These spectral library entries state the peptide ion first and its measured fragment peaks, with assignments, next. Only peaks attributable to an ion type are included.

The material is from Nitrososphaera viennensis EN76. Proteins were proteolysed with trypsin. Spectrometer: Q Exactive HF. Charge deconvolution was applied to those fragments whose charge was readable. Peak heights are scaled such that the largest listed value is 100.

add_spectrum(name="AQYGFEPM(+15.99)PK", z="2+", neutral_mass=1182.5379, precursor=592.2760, peaks=[(84.0447, 3, "imm. E-H2O"), (84.0812, 4, "imm. K-NH3"), (120.0808, 12, "imm. F"), (129.1022, 4, "y1-H2O"), (136.0757, 15, "imm. Y"), (147.1126, 3, "y1"), (172.1082, 8, "a2"), (183.0764, 52, "b2-NH3"), (200.1029, 100, "b2"), (226.1545, 3, "y2-H2O"), (244.1653, 18, "y2"), (363.1655, 4, "b3"), (391.2010, 3, "y3"), (403.1592, 4, "b4-NH3"), (424.2550, 24, "y4-CH4SO"), (488.2533, 65, "y4"), (599.2850, 6, "y5-H2O"), (617.2953, 7, "y5"), (700.3662, 4, "y6-CH4SO"), (757.3862, 26, "y7-CH4SO"), (764.3612, 10, "y6"), (821.3844, 40, "y7"), (920.4500, 56, "y8-CH4SO"), (966.4354, 3, "y8-H2O"), (984.4476, 49, "y8"), (1094.4972, 7, "y9-H2O"), (1095.4761, 6, "y9-NH3")])
Posterior probability: 0.99

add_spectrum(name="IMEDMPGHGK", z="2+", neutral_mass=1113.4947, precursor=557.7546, peaks=[(84.0448, 4, "imm. E-H2O"), (84.0814, 7, "imm. K-NH3"), (86.0969, 97, "imm. L/I"), (102.0552, 4, "imm. E"), (104.0532, 17, "imm. M"), (110.0717, 12, "imm. H"), (129.1024, 10, "y1-H2O"), (130.0862, 5, "y1-NH3"), (147.1124, 4, "y1"), (195.0875, 5, "internal GH"), (204.1337, 9, "y2"), (217.1370, 100, "a2"), (233.0960, 7, "internal ME-CO"), (245.0767, 4, "internal ED"), (245.1319, 26, "b2"), (261.0910, 10, "internal ME"), (292.1400, 6, "internal PGH"), (341.1945, 12, "y3"), (349.1613, 4, "internal PGHG"), (376.1181, 16, "internal MED"), (398.2139, 4, "y4"), (426.6861, 5, "y8-H2O++"), (495.2672, 79, "y5"), (501.2106, 10, "y9++"), (626.3082, 37, "y6"), (741.3350, 32, "y7"), (852.3579, 15, "y8-H2O"), (870.3763, 75, "y8"), (1001.4171, 34, "y9")])
Posterior probability: 0.99